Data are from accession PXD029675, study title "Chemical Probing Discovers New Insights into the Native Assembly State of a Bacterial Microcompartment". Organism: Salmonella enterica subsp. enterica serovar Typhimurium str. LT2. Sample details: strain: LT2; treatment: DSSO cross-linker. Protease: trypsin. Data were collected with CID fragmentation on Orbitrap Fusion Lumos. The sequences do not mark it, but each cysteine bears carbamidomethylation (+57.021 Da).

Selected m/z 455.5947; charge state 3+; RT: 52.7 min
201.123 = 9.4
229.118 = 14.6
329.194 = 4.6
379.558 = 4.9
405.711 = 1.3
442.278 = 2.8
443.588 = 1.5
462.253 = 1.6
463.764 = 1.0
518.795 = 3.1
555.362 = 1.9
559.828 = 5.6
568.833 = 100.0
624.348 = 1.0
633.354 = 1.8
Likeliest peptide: VEPLHSFILPGR
Estimated confidence: very strong, 99%
Other possibilities: none close
Modifications: none
Monoisotopic mass: 1363.7612 Da
Precursor mass error: +0.8 ppm
Bonds covered: 6 of 11
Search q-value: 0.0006
Observed mass: 1363.762 Da
Residues whose order the peaks leave open: P3-L4, H5-F7, P10-R12
Peak identities: 329.194: y3; 442.278: y4; 555.362: y5; 463.764: y8 2+; 568.833: y10 2+; 379.558: y10 3+; 633.354: y11 2+; 229.118: b2; 405.711: b7 2+; 462.253: b8 2+; 518.795: b9 2+; 559.828: y10-H2O 2+; 624.348: y11-H2O 2+; 201.123: a2